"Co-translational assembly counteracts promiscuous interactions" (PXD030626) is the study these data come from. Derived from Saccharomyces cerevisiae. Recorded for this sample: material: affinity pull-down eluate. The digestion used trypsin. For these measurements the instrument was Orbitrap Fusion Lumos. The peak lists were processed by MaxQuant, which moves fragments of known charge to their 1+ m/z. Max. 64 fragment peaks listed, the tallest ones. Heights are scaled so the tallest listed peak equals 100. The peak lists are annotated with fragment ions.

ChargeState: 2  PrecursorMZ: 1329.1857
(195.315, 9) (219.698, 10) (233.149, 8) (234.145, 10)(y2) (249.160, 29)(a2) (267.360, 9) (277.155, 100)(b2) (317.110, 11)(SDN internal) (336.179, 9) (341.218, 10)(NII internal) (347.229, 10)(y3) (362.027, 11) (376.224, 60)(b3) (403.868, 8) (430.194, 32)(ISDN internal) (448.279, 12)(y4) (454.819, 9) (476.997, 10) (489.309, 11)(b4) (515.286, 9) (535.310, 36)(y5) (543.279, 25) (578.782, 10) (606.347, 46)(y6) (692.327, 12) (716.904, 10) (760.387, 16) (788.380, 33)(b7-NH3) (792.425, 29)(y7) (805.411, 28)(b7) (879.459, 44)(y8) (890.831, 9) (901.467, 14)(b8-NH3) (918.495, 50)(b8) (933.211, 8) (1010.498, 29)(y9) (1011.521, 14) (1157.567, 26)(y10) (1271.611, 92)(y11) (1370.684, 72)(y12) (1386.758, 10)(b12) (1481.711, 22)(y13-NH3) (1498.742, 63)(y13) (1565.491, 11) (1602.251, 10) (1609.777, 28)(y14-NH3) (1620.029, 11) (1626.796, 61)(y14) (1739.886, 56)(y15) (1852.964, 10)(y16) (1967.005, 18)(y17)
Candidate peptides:
1. LYVISDNIIQQVNFMSWASTLSK 99%
Mods: none
Precursor mass error: -0.1 ppm
Matched intensity: 82%
Bonds covered: 19 of 22
Protein match: Nucleoporin NUP82 (NUP82, P40368)
Taxon: Saccharomyces cerevisiae